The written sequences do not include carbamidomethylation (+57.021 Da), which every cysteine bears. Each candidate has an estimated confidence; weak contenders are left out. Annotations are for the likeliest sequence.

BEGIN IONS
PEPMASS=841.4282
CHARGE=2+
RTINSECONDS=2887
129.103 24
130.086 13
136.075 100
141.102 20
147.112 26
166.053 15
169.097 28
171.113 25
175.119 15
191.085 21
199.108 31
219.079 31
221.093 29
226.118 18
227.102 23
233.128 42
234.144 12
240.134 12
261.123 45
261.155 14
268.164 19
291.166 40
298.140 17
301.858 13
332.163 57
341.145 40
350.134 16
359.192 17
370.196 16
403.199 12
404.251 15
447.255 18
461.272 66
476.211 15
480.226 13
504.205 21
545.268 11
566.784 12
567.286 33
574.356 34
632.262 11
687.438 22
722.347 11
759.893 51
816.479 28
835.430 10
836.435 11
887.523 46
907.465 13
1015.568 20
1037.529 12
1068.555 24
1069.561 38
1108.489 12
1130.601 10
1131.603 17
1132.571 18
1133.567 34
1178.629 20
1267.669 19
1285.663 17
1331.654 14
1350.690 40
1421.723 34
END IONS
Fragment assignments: 147.112: y1 +K; 234.144: y2 +S; 291.166: y3 +G; 404.251: y4 +L; 461.272: y5 +G; 574.356: y6 +L; 687.438: y7 +L; 816.479: y8 +E; 887.523: y9 +A; 1015.568: y10 +Q; 1178.629: y11 +Y; 1350.690: y13 +GD; 1421.723: y14 +A; 759.893: y15²⁺ +P; 261.123: b2 +YP; 332.163: b3 +A; 504.205: b5 +GD; 1108.489: b10; 129.103: y1-H2O; 130.086: y1-NH3; 233.128: a2; 476.211: a5; 141.102: int(PA-CO); 169.097: int(PA); 171.113: int(LG); 226.118: int(PAG); 341.145: int(PAGD); 632.262: int(PAGDYQ); 136.075: imm Y
Shortlist:
- YPAGDYQAELLGLGSK (prob. 0.99)
Modifications: none
Theoretical neutral mass: 1680.8359 Da
Backbone bonds with an ion: 14 of 15

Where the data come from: The protease here was trypsin. Fragmentation: HCD; instrument: Q Exactive.